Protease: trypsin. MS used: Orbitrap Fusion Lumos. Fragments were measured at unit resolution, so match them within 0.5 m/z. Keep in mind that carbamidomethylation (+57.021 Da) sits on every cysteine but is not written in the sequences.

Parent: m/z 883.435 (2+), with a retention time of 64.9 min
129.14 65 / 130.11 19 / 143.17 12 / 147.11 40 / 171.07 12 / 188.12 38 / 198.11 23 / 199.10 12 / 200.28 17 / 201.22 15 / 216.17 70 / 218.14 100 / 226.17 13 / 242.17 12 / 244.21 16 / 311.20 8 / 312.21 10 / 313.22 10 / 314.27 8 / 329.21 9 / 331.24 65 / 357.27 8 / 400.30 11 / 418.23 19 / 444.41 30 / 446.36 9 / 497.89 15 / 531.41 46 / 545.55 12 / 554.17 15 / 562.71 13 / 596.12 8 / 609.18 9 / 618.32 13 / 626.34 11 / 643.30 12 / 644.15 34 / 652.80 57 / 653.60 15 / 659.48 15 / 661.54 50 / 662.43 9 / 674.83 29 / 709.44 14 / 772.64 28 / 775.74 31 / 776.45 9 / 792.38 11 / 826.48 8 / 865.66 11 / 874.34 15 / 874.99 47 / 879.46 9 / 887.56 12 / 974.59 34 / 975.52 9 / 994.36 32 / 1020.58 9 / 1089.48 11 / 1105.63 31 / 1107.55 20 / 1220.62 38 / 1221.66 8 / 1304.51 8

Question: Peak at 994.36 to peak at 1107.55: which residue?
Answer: Gap: 113.19 | Match: leucine or isoleucine (L/I) | Residue mass: 113.08

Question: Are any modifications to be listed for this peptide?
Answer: None to report.

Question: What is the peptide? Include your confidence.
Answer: NTSDKDMSDLQSLIAK 99%

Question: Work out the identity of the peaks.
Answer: {"y_1-H2O+": 129.14, "y_1+": 147.11, "a_2+": 188.12, "b_2-H2O+": 198.11, "y_2-H2O+": 200.28, "b_2+": 216.17, "y_2+": 218.14, "y_3+": 331.24, "b_4-H2O+": 400.30, "b_4+": 418.23, "y_4+": 444.41, "b_9++": 497.89, "y_5+": 531.41, "b_11++": 618.32, "b_6-H2O+": 643.30, "y_6+": 659.48, "y_12++": 674.83, "y_7+": 772.64, "y_14++": 775.74, "b_7+": 792.38, "y_15++": 826.48, "p-H2O++": 874.34, "b_8+": 879.46, "y_8+": 887.56, "y_9+": 974.59, "y_9+ M+1": 975.52, "b_9+": 994.36, "b_10-H2O+": 1089.48, "y_10+": 1105.63, "b_10+": 1107.55, "y_11+": 1220.62, "y_11+ M+1": 1221.66, "b_12-H2O+": 1304.51}

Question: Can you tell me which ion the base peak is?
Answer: The ion at m/z 218.14 is y_2+, corresponding to the last 2 residues (AK), charge 1+.

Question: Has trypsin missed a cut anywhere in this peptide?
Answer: 1 in total, after K5.

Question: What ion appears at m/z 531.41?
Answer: The peak at m/z 531.41 comes from y_5+, that is, the last 5 residues (SLIAK), charge 1+.